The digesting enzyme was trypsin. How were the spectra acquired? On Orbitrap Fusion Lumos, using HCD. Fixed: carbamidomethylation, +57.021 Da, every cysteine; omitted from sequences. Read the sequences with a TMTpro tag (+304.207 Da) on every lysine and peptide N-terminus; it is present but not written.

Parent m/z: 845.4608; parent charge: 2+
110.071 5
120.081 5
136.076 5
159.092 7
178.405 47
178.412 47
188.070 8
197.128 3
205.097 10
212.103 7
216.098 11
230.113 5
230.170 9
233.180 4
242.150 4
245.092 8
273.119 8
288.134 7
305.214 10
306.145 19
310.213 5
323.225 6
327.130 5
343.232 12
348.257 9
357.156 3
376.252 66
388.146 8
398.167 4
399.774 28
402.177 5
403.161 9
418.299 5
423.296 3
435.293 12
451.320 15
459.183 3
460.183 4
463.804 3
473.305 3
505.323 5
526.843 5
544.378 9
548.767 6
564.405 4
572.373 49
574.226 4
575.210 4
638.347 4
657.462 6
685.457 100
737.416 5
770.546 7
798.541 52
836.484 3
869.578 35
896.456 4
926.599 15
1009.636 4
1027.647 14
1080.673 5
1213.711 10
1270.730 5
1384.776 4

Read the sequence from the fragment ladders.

Precursor record: m/z 845.4608 | charge 2+ | neutral mass 1688.907 Da.

b series, reading in from the N-terminus, initial value a proton (1.007):
b1 376.252: +375.245 = A with the terminal +304.21
b2 473.305: +97.053 = P
b3 572.373: +99.068 = V
b4 685.457: +113.084 = L/I
b5 798.541: +113.084 = L/I
b6 869.578: +71.037 = A
b7 926.599: +57.021 = G
b8 1027.647: +101.048 = T
b(n) 1213.711: +186.064 = a gap that could be W, or A + D, or E + G
b(n) 1270.730: +57.019 = G
b(n) 1384.776: +114.046 = N
Spacing between the final b ion and MH+ minus water: 287.13 = a gap that could be M + R, or T + W

Sequence with mass gaps: APVLLAGT{186.064}GN{287.13}. Read L as L or I.

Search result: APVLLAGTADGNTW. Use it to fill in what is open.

The gap of 186.064 is AD, calculated 186.064.
The gap of 287.13 is TW, calculated 287.127.
Peptide mass: 1688.906 Da (calculated).

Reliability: 99%
Marked peaks: y1 = 205.097, y2 = 306.145, b1 = 376.252, b2 = 473.305, b3 = 572.373, b4 = 685.457, b5 = 798.541, b6 = 869.578, b7 = 926.599, b8 = 1027.647, b10 = 1213.711, b11 = 1270.730, b12 = 1384.776, y2-18 = 288.134, y3-18 = 402.177, y3-17 = 403.161, y4-17 = 460.183, y5-18 = 574.226, y5-17 = 575.210, b8-18 = 1009.636, b9-18 = 1080.673, a1 = 348.257, a3 = 544.378, a4 = 657.462, a5 = 770.546, PV internal = 197.128, AGT-18 internal = 212.103, NT internal = 216.098, AGT internal = 230.113, LAG internal = 242.150, GNT internal = 273.119, PVL internal = 310.213, DGNT internal = 388.146, PVLL internal = 423.296, Imm-W = 159.092, tag ion = 305.214